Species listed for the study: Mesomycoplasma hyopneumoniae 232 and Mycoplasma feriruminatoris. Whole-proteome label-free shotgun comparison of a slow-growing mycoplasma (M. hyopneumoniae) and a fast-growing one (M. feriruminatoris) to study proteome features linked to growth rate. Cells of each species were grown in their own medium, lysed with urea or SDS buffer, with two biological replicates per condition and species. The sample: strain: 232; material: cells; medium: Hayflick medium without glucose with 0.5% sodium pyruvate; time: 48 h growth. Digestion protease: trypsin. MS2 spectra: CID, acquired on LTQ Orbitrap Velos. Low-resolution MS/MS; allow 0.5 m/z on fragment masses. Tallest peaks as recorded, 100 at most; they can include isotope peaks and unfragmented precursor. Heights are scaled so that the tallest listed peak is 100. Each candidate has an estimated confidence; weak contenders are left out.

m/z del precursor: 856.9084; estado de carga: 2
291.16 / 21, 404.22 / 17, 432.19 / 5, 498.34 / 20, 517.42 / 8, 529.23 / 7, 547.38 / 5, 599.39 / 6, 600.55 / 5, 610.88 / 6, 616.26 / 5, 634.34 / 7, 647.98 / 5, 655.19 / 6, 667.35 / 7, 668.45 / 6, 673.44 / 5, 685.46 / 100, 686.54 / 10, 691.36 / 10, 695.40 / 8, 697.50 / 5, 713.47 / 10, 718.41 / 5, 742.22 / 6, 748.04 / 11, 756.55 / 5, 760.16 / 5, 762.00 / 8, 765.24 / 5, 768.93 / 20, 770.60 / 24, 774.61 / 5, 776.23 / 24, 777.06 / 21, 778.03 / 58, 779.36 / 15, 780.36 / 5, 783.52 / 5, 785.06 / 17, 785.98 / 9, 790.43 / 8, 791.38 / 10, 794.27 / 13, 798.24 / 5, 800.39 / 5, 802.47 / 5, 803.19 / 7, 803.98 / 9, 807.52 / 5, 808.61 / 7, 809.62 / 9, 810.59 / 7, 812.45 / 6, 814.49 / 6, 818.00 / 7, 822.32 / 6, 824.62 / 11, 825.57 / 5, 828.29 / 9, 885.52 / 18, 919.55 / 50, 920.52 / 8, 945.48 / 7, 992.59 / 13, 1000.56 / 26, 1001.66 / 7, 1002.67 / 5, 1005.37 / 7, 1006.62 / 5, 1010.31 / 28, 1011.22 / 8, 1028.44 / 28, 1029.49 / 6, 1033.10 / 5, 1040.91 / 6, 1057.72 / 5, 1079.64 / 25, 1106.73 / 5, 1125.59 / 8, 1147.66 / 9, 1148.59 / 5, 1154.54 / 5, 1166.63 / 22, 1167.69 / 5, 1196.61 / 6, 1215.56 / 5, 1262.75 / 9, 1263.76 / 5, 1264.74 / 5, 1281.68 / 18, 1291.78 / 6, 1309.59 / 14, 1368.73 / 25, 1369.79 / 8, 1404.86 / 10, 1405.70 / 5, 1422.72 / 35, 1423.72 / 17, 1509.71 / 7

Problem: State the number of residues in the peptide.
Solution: Peptide length = 16 residues.

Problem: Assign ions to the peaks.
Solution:
  291.16 y3
  517.42 y5
  685.46 y7
  919.55 y9
  1079.64 y10
  1166.63 y11
  1281.68 y12
  1368.73 y13
  778.03 y14 2+
  432.19 b4
  547.38 b5
  634.34 b6
  794.27 b7
  1028.44 b9
  1125.59 b10
  1196.61 b11
  1309.59 b12
  1422.72 b13
  1509.71 b14
  667.35 y7-H2O
  814.49 y8-H2O
  768.93 y14-H2O 2+
  529.23 b5-H2O
  616.26 b6-H2O
  776.23 b7-H2O
  1010.31 b9-H2O
  404.22 y4 or a4
  686.54 y7 M+1
  920.52 y9 M+1
  1011.22 b9-H2O M+1
  1029.49 b9 M+1
  1167.69 y11 M+1
  1369.79 y13 M+1
  1423.72 b13 M+1

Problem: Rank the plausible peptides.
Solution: SAWSDSC(+57.02)SFPALISGK
Posterior probability: 90%

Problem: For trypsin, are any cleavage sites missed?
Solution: Zero.

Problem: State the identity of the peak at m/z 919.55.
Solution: m/z 919.55 is labelled y9, which refers to the last 9 residues (SFPALISGK), charge 1+.

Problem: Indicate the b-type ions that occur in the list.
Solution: b4, b5, b6, b7, b9, b10, b11, b12, b13 and b14.

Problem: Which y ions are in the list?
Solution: y3, y5, y7, y9, y10, y11, y12, y13 and y14.